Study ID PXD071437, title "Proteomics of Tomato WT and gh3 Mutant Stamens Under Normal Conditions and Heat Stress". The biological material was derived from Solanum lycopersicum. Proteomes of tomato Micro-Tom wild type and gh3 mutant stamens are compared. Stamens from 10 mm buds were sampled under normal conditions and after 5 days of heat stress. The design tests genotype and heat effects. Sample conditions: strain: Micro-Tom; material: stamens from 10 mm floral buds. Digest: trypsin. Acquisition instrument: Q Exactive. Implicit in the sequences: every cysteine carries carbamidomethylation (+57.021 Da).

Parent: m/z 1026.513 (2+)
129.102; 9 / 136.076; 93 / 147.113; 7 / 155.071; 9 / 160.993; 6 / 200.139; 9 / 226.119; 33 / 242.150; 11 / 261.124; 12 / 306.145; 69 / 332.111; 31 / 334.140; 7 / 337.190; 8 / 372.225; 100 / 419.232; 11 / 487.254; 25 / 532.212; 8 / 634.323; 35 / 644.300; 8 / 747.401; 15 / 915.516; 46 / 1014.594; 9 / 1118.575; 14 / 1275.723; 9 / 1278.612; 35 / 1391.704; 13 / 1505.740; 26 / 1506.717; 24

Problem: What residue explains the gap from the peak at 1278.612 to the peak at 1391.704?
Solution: The gap is 113.092, which matches leucine or isoleucine (L/I), residue mass 113.084.

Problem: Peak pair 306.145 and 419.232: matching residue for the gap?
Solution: The gap equals 113.087 and corresponds to leucine or isoleucine (L/I), which has a residue mass of 113.084.

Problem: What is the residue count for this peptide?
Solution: 17 residues long.

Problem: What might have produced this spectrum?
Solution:
- AAYLQNLCEELIFDPQK [99%]

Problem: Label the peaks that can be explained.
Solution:
- 372.23: y3
- 136.08: immonium Y
- 306.15: b3
- 1278.61: y10
- 634.32: y5
- 226.12: int PQ
- 1505.74: y12
- 487.25: y4
- 747.40: y6
- 1118.58: y9
- 1391.70: y11
- 242.15: int LQ
- 419.23: b4
- 129.10: y1-H2O
- 644.30: b6-NH3
- 532.21: int LCEE
- 147.11: y1

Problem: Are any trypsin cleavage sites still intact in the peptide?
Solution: No site was missed.

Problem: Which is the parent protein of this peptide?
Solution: Protein TIC110, chloroplastic (LOC101267641, A0A3Q7IWU6), residues 487 to 503.